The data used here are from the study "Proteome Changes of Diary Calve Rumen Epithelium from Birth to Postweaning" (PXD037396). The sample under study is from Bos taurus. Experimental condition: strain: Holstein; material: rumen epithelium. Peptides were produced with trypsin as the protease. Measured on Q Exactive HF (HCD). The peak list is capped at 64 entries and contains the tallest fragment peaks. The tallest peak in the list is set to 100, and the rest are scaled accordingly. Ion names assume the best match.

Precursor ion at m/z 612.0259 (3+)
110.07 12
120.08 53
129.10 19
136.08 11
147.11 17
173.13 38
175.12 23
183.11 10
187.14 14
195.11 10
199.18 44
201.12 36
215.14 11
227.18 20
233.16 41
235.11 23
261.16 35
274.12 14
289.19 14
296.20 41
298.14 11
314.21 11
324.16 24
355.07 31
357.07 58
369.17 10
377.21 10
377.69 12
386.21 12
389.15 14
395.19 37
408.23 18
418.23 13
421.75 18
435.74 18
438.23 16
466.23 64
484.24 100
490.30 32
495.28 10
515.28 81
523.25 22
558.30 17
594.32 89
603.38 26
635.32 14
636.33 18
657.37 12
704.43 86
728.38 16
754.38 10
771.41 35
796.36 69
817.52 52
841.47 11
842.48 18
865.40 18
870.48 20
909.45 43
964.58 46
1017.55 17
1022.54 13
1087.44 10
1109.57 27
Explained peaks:
y1: 175.12
y3: 377.21
y4: 490.30
y5: 603.38
y6: 704.43
y7: 817.52
y8: 964.58
b5: 558.30
b6: 657.37
b7: 771.41
b7 2+: 386.21
b8: 870.48
b8 2+: 435.74
b9: 1017.55
b7-NH3: 754.38
b7-NH3 2+: 377.69
a8: 842.48
imm. F: 120.08
Shortlist: {"RKGTDVNVFITILTTR": "very strong, 99%"}
Mods: none | Calculated monoisotopic mass: 1833.0472 Da | Mass error: +4.7 ppm | Explained intensity: 28% | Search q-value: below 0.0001 | Measured neutral mass: 1833.056 Da | Residues whose order the peaks leave open: R1-D5
Further peaks fit a co-eluting peptide: LSLLC[Carbamidomethyl]IDFNK (2+), giving y1 147.11, b2 201.12, y2 261.16, b3 314.21, y3 408.23, y4 523.25, y5 636.33, y6 796.36, y7 909.45, y8 1022.54, y9 1109.57